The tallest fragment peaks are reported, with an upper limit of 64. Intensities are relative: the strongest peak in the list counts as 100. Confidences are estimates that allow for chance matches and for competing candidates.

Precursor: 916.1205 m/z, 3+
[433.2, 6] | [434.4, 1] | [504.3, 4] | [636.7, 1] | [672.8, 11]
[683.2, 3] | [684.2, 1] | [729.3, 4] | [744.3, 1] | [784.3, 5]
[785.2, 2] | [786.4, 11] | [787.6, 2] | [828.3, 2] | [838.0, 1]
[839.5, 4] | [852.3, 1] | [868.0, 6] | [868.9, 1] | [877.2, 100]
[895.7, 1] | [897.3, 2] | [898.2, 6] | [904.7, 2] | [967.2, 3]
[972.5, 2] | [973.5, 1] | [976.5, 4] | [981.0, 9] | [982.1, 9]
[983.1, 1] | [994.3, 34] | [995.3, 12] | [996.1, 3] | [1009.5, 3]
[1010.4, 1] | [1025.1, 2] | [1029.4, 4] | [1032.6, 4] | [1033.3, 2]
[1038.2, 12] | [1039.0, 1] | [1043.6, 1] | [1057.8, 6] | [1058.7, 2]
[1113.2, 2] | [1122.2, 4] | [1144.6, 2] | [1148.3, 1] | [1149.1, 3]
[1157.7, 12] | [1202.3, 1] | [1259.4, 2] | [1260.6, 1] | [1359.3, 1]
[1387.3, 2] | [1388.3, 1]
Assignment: TEGHEETPLPPAQSQTQEGGPAAGK[TMT6plex]
Reliability: 99%
Matched intensity: 75%
Bond coverage: 10 of 24
Protein's organism: Mus musculus
Precursor neutral mass: 2745.340 Da
Residues the ladder does not order: T1-E2, G3-E6, P8-L9, P10-A12, Q13-E18, P21-A22, G24-K25
Peak identities:
mz,ion
433.2,y2
434.4,y2 isotope
504.3,y3
683.2,b6
684.2,b6 isotope
729.3,y6
784.3,b7
785.2,b7 isotope
786.4,y7
787.6,y7 isotope
839.5,y23^3+
868.0,y16-H2O^2+
877.2,y16^2+
976.5,b9-H2O
981.0,b18^2+
994.3,b9
995.3,b9 isotope
1009.5,b19^2+
1032.6,y19^2+
1038.2,b20^2+
1122.2,b22^2+
1157.7,b23^2+
1259.4,b12
1260.6,b12 isotope

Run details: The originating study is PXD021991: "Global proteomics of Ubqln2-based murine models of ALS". Species listed for the study: Homo sapiens and Mus musculus. The sample: material: hippocampus; tmt channels: Ubqln2 knockout and wild type littermates mixed; method: TMT10-plex SPS-MS3, Orbitrap Fusion; fraction: 4. The peptides result from digestion with trypsin. Fragmentation method: CID. MS2 resolution: low (0.5 m/z tolerance).